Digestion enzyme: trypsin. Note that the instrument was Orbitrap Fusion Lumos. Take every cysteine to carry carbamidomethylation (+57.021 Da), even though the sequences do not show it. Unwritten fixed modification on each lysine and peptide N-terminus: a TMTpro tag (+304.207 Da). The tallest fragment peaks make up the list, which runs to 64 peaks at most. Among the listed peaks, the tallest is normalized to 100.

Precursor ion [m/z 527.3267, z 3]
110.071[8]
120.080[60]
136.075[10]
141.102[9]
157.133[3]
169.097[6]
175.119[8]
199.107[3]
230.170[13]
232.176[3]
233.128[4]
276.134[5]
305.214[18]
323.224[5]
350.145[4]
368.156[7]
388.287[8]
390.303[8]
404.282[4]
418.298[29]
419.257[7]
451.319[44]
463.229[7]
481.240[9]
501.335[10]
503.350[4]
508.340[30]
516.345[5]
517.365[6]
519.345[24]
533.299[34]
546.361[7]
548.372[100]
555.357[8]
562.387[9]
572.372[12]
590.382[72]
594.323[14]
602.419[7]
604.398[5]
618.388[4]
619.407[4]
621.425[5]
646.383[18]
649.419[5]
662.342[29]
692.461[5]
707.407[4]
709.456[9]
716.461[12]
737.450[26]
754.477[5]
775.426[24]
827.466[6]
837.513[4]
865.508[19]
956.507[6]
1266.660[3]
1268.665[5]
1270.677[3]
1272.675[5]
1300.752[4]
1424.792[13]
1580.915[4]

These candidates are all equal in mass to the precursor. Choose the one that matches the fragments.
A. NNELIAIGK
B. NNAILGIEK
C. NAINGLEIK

The answer is NNELIAIGK, option A. Series b and y, matched ions: 8 for A, 3 for B and 2 for C.

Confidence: almost certain
Peak identities:
451.32 y1
533.30 b2
508.34 y2
662.34 b3
775.43 b4
305.21 intact tag
419.26 b1
621.43 y3
604.40 y3-NH3
692.46 y4